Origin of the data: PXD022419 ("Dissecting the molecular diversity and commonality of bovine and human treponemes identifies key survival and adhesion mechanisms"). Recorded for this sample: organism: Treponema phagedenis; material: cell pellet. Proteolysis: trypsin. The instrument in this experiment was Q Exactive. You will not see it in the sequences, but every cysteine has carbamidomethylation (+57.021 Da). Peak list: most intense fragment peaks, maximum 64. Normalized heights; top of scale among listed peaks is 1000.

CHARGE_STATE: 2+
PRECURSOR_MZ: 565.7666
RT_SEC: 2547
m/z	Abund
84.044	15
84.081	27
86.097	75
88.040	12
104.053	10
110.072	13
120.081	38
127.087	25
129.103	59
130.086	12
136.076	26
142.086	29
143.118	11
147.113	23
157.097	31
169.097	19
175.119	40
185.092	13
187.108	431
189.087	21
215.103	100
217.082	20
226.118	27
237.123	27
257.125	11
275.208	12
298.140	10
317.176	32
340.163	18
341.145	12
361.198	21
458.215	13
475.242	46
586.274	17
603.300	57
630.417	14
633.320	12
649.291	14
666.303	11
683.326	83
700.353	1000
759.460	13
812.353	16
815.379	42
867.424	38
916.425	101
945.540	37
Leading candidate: DVTDPQNWR
Probability correct: 0.99
Precursor mass error: +3.0 ppm
Cleavages seen: 7 of 8
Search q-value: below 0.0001
Neutral mass: 1129.519 Da
Peak identities: 700.353 y5+; 187.108 a2+; 916.425 y7+; 215.103 b2+; 683.326 y5-NH3+; 603.300 y4+; 475.242 y3+; 815.379 y6+; 175.119 y1+; 226.118 int. PQ; 361.198 y2+; 189.087 int. TD-CO; 217.082 int. TD; 340.163 int. PQN; 586.274 y4-NH3+; 84.044 Q-NH3 immonium; 458.215 y3-NH3+; 341.145 int. DPQ; 88.040 a1+; 298.140 b3-H2O+